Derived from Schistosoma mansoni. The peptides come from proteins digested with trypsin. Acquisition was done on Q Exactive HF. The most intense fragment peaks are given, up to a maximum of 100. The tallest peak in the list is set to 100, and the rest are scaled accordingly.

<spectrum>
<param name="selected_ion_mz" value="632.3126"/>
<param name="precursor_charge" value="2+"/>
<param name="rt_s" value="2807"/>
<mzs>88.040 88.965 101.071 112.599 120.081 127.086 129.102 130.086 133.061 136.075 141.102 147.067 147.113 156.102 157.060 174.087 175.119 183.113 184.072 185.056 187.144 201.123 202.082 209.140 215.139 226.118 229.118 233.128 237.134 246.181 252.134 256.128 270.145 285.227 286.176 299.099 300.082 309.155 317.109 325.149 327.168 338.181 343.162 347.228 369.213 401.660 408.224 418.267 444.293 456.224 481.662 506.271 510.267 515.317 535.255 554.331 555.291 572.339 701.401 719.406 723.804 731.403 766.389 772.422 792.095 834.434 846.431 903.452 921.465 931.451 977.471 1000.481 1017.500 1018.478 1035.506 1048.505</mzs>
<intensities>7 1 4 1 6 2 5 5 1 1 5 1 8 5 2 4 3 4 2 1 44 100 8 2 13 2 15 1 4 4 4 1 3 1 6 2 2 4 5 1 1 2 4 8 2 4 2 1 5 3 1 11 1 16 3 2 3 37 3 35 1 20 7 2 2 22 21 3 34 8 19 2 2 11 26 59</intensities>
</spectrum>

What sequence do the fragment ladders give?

In neutral form, the 2+ precursor at m/z 632.3126 has a mass of 1262.611 Da.

y series, C-terminal end first, starting from the mass of water plus a proton (19.018):
y1 147.113: +128.095 = K
y2 246.181: +99.068 = V
y3 347.228: +101.047 = T
y4 418.267: +71.039 = A
y5 515.317: +97.050 = P
y6 572.339: +57.022 = G
y7 719.406: +147.067 = F
y8 834.434: +115.028 = D
y9 921.465: +87.031 = S
y10 1035.506: +114.041 = N
MH+ exceeds the last y ion by 228.11, corresponding to a gap that may be D + L/I, or E + V, or M + P (this step gives no order)

The b series is read from the N-terminus and starts from a proton (1.007):
b2 229.118: +228.111 = a gap that may be D + L/I, or E + V, or M + P (this step gives no order)
b3 343.162: +114.044 = N

So far the sequence reads (228.111 Da)NSDFGPATVK, with masses in place of the unread parts.

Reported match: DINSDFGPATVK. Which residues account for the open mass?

The gap of 228.111 is DI, calculated 228.111.
The whole peptide comes to 1262.614 Da, against 1262.611 measured.

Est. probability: 99%
Peak assignments:
201.123  a_2
572.339  y_6
719.406  y_7
921.465  y_9
1035.506  y_10
834.434  y_8
515.317  y_5
229.118  b_2
1018.478  y_10-17
347.228  y_3
202.082  internal-NS
147.113  y_1
88.040  a_1
120.081  immonium F
130.086  y_1-17
317.109  internal-NSD
129.102  y_1-18
343.162  b_3
246.181  y_2
174.087  internal-NS-28
252.134  internal-PAT-18
270.145  internal-PAT
903.452  y_9-18
701.401  y_7-18
1017.500  y_10-18
299.099  internal-NSD-18
554.331  y_6-18
184.072  internal-NS-18
369.213  internal-PATV
226.118  internal-GPA
325.149  b_3-18
418.267  y_4
327.168  internal-GPAT